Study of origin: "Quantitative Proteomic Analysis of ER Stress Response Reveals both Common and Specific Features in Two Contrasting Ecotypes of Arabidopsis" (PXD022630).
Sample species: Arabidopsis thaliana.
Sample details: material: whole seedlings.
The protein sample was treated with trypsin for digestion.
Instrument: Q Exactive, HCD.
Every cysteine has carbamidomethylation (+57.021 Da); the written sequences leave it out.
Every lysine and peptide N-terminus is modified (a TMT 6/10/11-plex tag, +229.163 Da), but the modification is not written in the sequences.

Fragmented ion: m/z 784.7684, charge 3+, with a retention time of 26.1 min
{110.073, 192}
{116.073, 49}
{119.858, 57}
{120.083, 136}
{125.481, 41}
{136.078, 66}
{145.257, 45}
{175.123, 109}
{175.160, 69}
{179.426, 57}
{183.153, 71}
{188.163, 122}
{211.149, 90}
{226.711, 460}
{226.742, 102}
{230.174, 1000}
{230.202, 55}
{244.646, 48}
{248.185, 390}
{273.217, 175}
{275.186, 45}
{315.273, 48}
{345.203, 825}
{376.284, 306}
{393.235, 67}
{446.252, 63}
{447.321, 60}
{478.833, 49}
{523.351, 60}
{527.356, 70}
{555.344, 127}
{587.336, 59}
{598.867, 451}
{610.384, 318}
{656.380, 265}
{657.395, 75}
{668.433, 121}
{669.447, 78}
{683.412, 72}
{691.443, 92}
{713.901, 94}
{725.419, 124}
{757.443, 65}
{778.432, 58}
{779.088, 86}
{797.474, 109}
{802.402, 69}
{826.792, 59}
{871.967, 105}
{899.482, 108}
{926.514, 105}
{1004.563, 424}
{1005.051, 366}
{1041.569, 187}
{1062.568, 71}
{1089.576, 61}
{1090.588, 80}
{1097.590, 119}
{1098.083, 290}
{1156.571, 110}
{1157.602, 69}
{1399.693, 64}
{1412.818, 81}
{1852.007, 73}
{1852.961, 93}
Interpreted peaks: {"376.284": "y1+ +K", "523.351": "y2+ +F", "610.384": "y3+ +S", "725.419": "y4+ +D", "598.867": "y6++ +NK", "656.380": "y7++ +D", "713.901": "y8++ +D", "778.432": "y9++ +E", "899.482": "y11++ +LE", "1004.563": "y13++ +PL", "345.203": "b1+ +D", "555.344": "b3+ +PL", "668.433": "b4+ +L", "797.474": "b5+ +E", "926.514": "b6+ +E", "1041.569": "b7+ +D", "1156.571": "b8+ +D", "871.967": "b11++ +NKD", "527.356": "a3+", "779.088": "precursor-NH3+++", "183.153": "internal PL-CO", "211.149": "internal PL", "120.083": "imm F", "230.174": "intact tag", "669.447": "b4+ iso1", "1005.051": "y13++ iso1"}
What it could be:
1) DPLLEEDDNKDSFK (prob. 99%)
Modified residues: only the fixed ones | Elemental formula: C95[13C]12H169N20[15N]3O35 | Calculated monoisotopic mass: 2351.2465 Da | Precursor mass error: +15.7 ppm | Share of listed intensity explained: 60% | Cleavages seen: 11 of 13 | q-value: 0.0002 | Neutral mass: 2351.283 Da